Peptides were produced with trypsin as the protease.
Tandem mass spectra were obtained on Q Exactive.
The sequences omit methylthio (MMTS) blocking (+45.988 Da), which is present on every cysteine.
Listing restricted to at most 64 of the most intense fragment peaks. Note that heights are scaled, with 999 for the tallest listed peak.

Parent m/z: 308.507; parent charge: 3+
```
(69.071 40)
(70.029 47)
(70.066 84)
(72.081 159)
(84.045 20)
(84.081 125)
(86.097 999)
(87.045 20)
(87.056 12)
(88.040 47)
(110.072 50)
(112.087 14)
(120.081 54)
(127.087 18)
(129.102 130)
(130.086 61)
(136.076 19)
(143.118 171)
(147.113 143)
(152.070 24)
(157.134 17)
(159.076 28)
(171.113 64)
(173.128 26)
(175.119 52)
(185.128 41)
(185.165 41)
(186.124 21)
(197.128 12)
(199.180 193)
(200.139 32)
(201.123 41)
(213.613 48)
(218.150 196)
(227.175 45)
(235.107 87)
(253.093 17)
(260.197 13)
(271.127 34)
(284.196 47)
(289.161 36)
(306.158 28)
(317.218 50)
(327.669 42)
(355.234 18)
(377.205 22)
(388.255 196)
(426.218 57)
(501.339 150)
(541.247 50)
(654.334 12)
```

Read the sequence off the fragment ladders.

From precursor m/z 308.507 and charge 3+, the neutral mass comes to 922.499 Da.

Stepping through the y ions from the C-terminus, beginning from water plus a proton (19.018):
y1 175.119: +156.101 = R
y(n) 289.161: +114.042 = perhaps N, or G + G
y(n) 426.218: +137.057 = H
y(n) 541.247: +115.029 = D
y(n) 654.334: +113.087 = L/I
Subtracting the last y ion from MH+: 269.17 = possibly L/I + R

Partial sequence: {269.17}LDH{114.042}R. Any L could be I.

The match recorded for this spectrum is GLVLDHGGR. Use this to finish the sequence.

269.17 = GLV (calculated 269.174)
114.042 = GG (calculated 114.043)
Whole peptide: calculated 922.498 Da, measured 922.499.

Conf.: firm
Interpreted peaks: 175.119 -> y1 | 289.161 -> y3 | 426.218 -> y4 | 213.613 -> y4(2+) | 541.247 -> y5 | 271.127 -> y5(2+) | 654.334 -> y6 | 327.669 -> y6(2+) | 377.205 -> y7(2+) | 171.113 -> b2 | 143.118 -> a2 | 253.093 -> DH internal | 72.081 -> immonium V | 86.097 -> immonium L/I | 88.040 -> immonium D | 110.072 -> immonium H | 112.087 -> immonium R-17